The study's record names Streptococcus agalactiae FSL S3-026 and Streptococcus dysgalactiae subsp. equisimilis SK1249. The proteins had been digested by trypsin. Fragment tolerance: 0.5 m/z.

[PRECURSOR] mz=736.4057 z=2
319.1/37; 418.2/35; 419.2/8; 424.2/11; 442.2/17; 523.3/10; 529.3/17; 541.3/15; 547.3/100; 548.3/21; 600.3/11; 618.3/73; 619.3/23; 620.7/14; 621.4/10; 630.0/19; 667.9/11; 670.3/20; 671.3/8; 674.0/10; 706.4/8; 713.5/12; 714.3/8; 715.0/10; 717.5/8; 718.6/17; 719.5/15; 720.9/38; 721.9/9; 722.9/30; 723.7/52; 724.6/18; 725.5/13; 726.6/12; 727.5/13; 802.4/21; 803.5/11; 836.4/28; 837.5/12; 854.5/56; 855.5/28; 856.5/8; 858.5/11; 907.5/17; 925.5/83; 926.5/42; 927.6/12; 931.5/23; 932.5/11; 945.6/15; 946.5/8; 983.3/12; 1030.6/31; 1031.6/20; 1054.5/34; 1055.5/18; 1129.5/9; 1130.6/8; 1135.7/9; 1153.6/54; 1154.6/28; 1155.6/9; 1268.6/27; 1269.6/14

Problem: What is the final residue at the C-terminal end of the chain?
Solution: The residue is lysine (K).

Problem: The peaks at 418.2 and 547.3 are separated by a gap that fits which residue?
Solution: Gap: 129.1 | Match: glutamate (E) | Residue mass: 129.0

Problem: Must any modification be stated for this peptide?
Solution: Negative.

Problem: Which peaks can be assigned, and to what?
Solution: y3 = 319.1, y4 = 418.2, y4 13C = 419.2, b5-H2O = 424.2, b5 = 442.2, b6-H2O = 523.3, y5-H2O = 529.3, b6 = 541.3, y5 = 547.3, y5 13C = 548.3, y6 = 618.3, y6 13C = 619.3, b7 = 670.3, b7 13C = 671.3, parent-H2O(2+) = 727.5, y8 = 802.4, y8 13C = 803.5, b9-H2O = 836.4, b9-H2O 13C = 837.5, b9 = 854.5, b9 13C = 855.5, b10-H2O = 907.5, b10 = 925.5, b10 13C = 926.5, y9 = 931.5, y9 13C = 932.5, y10 = 1030.6, y10 13C = 1031.6, b11 = 1054.5, b11 13C = 1055.5, y11 = 1129.5, b12-H2O = 1135.7, b12 = 1153.6, b12 13C = 1154.6, b13 = 1268.6, b13 13C = 1269.6

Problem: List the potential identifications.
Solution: GTIAVVEAIAEVDGK 99%

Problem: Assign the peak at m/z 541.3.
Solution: The signal at m/z 541.3 is annotated b6: the first 6 residues (GTIAVV), charge 1+.

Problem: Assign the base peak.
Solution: Ion: y5. m/z: 547.3. Corresponds to the last 5 residues (EVDGK), charge 1+.